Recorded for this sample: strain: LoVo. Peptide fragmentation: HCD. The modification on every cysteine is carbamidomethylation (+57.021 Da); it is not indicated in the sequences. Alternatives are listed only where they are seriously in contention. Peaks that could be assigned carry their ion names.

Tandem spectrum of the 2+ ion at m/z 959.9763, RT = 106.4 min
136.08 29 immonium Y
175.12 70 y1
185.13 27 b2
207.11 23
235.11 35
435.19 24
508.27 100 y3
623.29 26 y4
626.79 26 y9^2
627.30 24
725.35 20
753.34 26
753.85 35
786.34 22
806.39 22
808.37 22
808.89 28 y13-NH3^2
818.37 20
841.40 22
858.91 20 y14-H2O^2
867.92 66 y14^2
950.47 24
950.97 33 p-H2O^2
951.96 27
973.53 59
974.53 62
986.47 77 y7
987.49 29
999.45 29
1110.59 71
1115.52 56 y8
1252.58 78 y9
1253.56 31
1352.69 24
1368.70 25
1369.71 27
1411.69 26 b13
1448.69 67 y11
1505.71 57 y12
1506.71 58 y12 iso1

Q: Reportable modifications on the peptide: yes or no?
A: No, nothing to report.

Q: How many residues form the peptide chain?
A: It has 16 residues.

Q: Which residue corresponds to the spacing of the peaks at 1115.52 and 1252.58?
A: Measured gap 137.06 versus residue mass 137.06: a match to histidine (H).

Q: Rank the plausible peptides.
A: IATQGPVHETVYDFWR (high, 99%)

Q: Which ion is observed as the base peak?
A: That's y3 at m/z 508.27, in other words the last 3 residues (FWR), charge 1+.

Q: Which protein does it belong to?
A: Receptor-type tyrosine-protein phosphatase kappa (PTPRK, Q15262), residues 956 to 971.

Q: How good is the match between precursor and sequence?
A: Using the theoretical m/z of 959.9759, one obtains an error of +0.4 ppm.